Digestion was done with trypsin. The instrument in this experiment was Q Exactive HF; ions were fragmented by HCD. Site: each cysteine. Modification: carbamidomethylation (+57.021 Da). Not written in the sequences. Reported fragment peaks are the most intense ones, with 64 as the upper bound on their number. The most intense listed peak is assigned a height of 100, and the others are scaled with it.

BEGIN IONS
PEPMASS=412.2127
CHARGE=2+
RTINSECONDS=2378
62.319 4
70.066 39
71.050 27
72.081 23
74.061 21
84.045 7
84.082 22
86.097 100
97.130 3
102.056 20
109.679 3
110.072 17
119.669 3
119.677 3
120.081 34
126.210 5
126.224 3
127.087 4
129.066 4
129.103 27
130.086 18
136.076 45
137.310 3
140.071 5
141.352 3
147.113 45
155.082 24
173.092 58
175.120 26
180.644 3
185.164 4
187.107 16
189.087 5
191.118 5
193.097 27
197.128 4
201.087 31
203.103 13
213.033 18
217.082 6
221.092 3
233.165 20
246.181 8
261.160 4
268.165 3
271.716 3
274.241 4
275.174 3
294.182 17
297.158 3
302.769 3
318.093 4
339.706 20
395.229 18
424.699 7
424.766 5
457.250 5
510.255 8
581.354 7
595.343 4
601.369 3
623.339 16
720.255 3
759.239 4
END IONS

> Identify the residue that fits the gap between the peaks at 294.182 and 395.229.
It works out to 101.047, which fits threonine (T) (residue mass 101.048).

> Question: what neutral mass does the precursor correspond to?
The calculation (m/z − 1.00728) × 2 returns 822.411 Da.

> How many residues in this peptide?
A total of 7 residues.

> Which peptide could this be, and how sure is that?
1) AELDTFK (near certain, 98%)

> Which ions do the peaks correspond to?
147.113 y1 +K, 294.182 y2 +F, 395.229 y3 +T, 510.255 y4 +D, 623.339 y5 +L, 201.087 b2 +AE, 129.103 y1-H2O, 130.086 y1-NH3, 173.092 a2, 74.061 immonium T, 84.045 immonium E-H2O, 84.082 immonium K-NH3, 86.097 immonium L/I, 102.056 immonium E, 120.081 immonium F

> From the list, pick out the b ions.
b2.

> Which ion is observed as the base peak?
The identity of the m/z 86.097 peak is immonium L/I: the immonium ion of leucine or isoleucine.

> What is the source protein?
AT08590p (Ccdc6, Q8IHE7), residues 82 to 88 (other genes whose proteins hold it: 1).

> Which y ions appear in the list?
y1, y2, y3, y4 and y5.